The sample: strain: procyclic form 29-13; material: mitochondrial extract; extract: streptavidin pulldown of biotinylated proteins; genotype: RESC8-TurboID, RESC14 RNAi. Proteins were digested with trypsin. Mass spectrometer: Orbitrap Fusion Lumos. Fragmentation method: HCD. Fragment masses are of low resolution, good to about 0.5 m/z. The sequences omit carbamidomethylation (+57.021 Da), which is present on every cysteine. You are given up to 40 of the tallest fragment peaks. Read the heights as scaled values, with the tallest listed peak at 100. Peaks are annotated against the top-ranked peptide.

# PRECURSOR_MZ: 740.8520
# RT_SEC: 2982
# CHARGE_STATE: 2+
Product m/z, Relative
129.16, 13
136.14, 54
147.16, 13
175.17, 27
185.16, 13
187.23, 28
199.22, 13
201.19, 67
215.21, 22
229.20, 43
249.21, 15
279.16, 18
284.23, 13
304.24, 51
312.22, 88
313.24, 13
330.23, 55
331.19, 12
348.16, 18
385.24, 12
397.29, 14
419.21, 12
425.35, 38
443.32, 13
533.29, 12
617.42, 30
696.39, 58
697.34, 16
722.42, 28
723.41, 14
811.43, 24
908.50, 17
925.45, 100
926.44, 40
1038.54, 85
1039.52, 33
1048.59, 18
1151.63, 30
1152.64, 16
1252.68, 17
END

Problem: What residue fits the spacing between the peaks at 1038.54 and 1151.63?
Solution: That is a gap of 113.09, so it matches leucine or isoleucine (L/I) (residue mass 113.08).

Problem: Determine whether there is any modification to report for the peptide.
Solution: Negative.

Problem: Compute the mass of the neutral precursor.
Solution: 1479.689 Da, calculated as (m/z − 1.00728) × 2.

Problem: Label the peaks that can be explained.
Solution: y1 = 175.17, y2 = 304.24, y3 = 419.21, y4 = 533.29, y5 = 696.39, y6 = 811.43, y7 = 925.45, y8 = 1038.54, y9 = 1151.63, y10 = 1252.68, b2 = 229.20, b3 = 330.23, b4 = 443.32, y6-H2O 2+ = 397.29, y7-NH3 = 908.50, b3-H2O = 312.22, b4-H2O = 425.35, a2 = 201.19, immonium Y = 136.14, y5 isotope = 697.34, y7 isotope = 926.44, y8 isotope = 1039.52, y9 isotope = 1152.64

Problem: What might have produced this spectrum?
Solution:
1. DLTLINDYNDER - 99%

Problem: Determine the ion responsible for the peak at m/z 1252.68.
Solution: The peak at m/z 1252.68 is assigned to y10, which represents the last 10 residues (TLINDYNDER), charge 1+.

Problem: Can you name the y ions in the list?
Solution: y1, y2, y3, y4, y5, y6, y7, y8, y9 and y10.

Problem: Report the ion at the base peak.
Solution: m/z 925.45, ion y7, the last 7 residues (NDYNDER), charge 1+.

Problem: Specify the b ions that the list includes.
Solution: b2, b3 and b4.